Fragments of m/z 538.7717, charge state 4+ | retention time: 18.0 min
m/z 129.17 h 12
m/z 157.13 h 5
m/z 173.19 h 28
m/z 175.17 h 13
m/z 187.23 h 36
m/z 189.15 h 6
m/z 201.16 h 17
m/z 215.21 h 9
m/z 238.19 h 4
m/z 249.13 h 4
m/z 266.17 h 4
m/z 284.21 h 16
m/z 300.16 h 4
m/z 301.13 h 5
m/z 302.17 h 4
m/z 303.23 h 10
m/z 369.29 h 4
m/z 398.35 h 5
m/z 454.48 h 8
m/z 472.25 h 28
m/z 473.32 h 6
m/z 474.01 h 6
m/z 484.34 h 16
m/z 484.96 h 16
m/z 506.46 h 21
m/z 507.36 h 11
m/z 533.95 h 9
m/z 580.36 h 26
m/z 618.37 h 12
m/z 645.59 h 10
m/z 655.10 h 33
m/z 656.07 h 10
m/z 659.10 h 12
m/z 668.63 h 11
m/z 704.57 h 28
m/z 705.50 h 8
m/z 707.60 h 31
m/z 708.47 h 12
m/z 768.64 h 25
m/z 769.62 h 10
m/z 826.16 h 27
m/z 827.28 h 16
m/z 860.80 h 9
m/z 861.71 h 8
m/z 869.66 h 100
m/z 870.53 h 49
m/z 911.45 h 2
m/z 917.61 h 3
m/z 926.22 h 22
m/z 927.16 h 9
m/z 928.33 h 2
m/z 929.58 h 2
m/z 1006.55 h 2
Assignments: y1+ +R = 175.17 | y2+ +K = 303.23 | y8++ = 533.95 | y10++ +NQ = 655.10 | y11++ +V = 704.57 | y12++ +Q = 768.64 | y13++ +D = 826.16 | y14++ +S = 869.66 | y15++ +L = 926.22 | b2+ +LS = 201.16 | y1-H2O+ = 157.13 | b3-H2O+ = 284.21 | b5-H2O+ = 484.34 | a2+ = 173.19
Candidate peptides: {"LSTLSDQVNQRDFESEKR": "high"}
Chemical formula: C89H146N28O34 | Calculated mass: 2151.0556 Da | Precursor mass error: +1.0 ppm | Intensity explained: 44% | Bond coverage: 10 of 17 | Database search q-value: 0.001 | From protein: Unconventional myosin-XVIIIa (Myo18a, Q9JMH9) | Observed mass: 2151.058 Da | Stretches of unproven order: L1-S2, N9-Q10, R11-E16

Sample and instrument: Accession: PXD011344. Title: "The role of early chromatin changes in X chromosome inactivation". This sample is of Mus musculus origin. Sample details: strain: TX1072 female embryonic stem cell line or derived clone; material: embryonic stem cell nuclear extract; extract: anti-FLAG immunoprecipitation, on-bead digest. Proteolysis: trypsin. Acquired on Orbitrap Fusion with HCD. Fragment tolerance: 0.5 m/z.